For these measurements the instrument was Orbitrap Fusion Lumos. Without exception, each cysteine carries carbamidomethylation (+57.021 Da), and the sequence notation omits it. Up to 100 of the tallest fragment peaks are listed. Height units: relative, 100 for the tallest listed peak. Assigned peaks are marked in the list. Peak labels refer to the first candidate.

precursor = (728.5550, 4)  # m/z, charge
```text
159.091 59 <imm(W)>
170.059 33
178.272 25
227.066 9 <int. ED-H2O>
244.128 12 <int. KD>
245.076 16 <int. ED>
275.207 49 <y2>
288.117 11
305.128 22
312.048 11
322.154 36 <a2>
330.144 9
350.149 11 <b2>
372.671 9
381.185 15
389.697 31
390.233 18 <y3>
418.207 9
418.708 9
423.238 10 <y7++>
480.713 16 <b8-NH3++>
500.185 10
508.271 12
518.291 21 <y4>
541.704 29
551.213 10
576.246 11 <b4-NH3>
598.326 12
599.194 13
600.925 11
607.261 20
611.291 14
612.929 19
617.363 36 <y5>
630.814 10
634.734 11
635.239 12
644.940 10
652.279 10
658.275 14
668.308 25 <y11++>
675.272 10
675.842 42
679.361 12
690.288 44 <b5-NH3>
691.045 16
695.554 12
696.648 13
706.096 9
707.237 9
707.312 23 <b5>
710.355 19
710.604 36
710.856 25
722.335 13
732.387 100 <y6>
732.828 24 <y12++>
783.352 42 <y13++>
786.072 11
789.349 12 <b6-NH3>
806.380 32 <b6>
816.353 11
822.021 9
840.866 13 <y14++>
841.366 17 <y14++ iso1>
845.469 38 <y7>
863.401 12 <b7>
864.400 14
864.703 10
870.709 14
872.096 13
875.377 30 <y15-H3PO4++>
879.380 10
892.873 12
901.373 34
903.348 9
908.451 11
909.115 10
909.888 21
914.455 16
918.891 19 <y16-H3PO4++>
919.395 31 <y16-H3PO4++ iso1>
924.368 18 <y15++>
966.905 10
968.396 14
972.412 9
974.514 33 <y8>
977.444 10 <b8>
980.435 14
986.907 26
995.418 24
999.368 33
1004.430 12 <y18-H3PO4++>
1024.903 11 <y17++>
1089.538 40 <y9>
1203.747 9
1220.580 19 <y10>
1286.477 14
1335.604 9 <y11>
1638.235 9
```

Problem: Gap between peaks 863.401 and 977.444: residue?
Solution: Peak-to-peak difference 114.043; matches asparagine (N), residue mass 114.043.

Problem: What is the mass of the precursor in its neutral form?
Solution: With 1.00728 as the proton mass, (m/z − 1.00728) × 4 = 2910.191 Da.

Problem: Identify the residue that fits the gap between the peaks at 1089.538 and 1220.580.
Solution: Delta = 131.042; match: methionine (M) (residue mass 131.040).

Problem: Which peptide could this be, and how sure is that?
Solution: WYKDNVGNSS[+79.9663]DTEDMDEIDVQDKK
Chance of being right: 0.90
Alternatives: WYKDNVGNS[+79.9663]SDTEDMDEIDVQDKK (prob. 0.05)

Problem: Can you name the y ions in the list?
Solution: y2, y3, y4, y5, y6, y7, y8, y9, y10, y11, y12, y13, y14, y15 and y17.

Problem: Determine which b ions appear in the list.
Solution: b2, b5, b6, b7 and b8.

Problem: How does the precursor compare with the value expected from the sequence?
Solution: m/z (calc) = 728.5548; error = +0.2 ppm.